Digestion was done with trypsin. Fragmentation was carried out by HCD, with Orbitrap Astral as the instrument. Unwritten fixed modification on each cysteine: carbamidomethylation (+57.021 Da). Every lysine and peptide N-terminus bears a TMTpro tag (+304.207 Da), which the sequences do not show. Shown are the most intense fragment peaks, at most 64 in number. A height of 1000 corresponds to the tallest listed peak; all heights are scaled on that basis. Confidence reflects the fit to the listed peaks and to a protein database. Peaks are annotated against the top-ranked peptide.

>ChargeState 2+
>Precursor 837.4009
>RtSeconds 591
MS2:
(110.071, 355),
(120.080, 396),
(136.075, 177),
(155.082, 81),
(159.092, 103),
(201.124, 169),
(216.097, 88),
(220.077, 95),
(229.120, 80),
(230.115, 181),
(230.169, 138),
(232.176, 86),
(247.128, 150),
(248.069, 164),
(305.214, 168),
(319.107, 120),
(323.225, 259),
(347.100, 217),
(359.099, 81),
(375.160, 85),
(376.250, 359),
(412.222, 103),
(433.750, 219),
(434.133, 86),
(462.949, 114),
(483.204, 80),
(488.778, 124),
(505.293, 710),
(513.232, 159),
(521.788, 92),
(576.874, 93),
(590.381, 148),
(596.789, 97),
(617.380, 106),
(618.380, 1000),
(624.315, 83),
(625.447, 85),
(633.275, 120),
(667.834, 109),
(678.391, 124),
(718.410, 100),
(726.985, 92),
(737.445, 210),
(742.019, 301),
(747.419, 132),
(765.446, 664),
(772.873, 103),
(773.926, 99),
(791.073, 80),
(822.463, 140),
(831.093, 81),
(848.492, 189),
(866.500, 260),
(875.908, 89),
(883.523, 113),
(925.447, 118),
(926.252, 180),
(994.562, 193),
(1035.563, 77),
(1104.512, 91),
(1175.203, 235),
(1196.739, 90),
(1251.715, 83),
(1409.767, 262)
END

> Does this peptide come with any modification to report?
No, none.

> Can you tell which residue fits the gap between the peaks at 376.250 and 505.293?
The match is glutamate (E): gap 129.043, residue mass 129.043.

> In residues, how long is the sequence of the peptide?
Residues: 12.

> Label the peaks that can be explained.
m/z 247.13: y(2)
m/z 376.25: b(1)
m/z 505.29: b(2)
m/z 618.38: b(3)
m/z 765.45: b(4)
m/z 866.50: b(5)
m/z 994.56: b(6)
m/z 229.12: y(2)-H2O
m/z 848.49: b(5)-H2O
m/z 590.38: a(3)
m/z 319.11: internal SCA
m/z 347.10: internal CAD
m/z 434.13: internal SCAD
m/z 120.08: immonium F
m/z 305.21: whole tag

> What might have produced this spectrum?
1) AELFTQSCADLD (confidence 0.99)

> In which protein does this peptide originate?
Spectrin beta chain, non-erythrocytic 1 (SPTBN1, Q01082), residues 1382 to 1393.

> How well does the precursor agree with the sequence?
Since the calculated m/z is 837.4042, the error works out to -4.0 ppm.

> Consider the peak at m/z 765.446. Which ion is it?
Peak m/z 765.446 -> b(4): the first 4 residues (AELF), charge 1+.

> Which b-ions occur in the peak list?
b1, b2, b3, b4, b5 and b6.